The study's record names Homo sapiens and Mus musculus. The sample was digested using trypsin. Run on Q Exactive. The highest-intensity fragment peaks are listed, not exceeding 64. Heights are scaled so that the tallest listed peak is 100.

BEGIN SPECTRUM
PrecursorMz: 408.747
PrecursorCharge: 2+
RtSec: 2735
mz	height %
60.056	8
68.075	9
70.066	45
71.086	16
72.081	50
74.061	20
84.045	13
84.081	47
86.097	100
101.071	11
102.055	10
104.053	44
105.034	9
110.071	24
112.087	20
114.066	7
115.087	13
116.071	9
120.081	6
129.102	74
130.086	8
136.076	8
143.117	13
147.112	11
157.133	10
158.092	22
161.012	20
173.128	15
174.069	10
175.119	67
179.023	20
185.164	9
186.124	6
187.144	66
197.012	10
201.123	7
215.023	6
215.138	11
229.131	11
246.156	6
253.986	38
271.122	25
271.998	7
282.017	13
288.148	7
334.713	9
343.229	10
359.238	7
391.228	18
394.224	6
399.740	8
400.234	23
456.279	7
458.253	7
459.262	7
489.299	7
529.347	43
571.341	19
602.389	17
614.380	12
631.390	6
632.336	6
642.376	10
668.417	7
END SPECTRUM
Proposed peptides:
#1 MRGLLAR	uncertain, 50%
#2 MRAVLAR	uncertain, 40%
Observed mass: 815.479 Da
Peaks accounted for, taking the likeliest candidate: {"175.119": "y1", "246.156": "y2", "359.238": "y3", "529.347": "y5", "343.229": "y6++", "288.148": "b2", "458.253": "b4", "571.341": "b5", "642.376": "b6", "158.092": "y1-NH3", "229.131": "y2-NH3", "668.417": "y6-NH3", "334.713": "y6-NH3++", "271.122": "b2-NH3", "614.380": "a6", "399.740": "prec-H2O++", "400.234": "prec-NH3++", "86.097": "imm. L/I", "104.053": "imm. M", "112.087": "imm. R-NH3"}